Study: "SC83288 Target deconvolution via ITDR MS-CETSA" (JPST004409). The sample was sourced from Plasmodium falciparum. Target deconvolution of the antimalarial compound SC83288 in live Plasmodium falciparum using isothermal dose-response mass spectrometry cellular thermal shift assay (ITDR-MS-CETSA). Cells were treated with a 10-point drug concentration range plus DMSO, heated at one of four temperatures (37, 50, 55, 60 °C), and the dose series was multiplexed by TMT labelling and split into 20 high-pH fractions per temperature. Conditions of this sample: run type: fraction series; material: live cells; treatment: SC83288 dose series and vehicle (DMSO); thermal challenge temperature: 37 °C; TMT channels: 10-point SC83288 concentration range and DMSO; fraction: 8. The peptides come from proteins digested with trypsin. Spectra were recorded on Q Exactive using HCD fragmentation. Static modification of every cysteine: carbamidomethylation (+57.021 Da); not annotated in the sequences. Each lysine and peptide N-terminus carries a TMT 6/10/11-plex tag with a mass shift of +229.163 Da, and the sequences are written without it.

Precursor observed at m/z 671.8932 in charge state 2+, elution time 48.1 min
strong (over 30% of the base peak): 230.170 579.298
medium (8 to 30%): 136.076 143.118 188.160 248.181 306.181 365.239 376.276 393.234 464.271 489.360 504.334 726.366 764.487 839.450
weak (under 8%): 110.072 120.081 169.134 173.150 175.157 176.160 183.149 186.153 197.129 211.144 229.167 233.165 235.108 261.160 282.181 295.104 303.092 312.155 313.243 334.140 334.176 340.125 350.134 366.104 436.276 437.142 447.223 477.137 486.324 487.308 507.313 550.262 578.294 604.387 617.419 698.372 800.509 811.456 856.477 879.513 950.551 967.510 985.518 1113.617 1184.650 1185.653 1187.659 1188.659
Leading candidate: YADFLQK [99%]
PTMs: only the fixed ones | Chemical formula: C58[13C]8H101N11[15N]2O16 | Calculated mass: 1341.7698 Da | Precursor mass error: +1.5 ppm | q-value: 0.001 | Taxon: Plasmodium falciparum | Measured neutral mass: 1341.772 Da
Labelled peaks:
- 376.276: y1
- 504.334: y2
- 617.419: y3
- 764.487: y4
- 879.513: y5
- 950.551: y6
- 393.234: b1
- 464.271: b2
- 579.298: b3
- 726.366: b4
- 839.450: b5
- 967.510: b6
- 486.324: y2-H2O
- 487.308: y2-NH3
- 365.239: a1
- 436.276: a2
- 698.372: a4
- 811.456: a5
- 233.165: int. FL-CO
- 261.160: int. FL
- 334.140: int. ADF
- 447.223: int. ADFL
- 120.081: immonium F
- 136.076: immonium Y
- 230.170: tag ion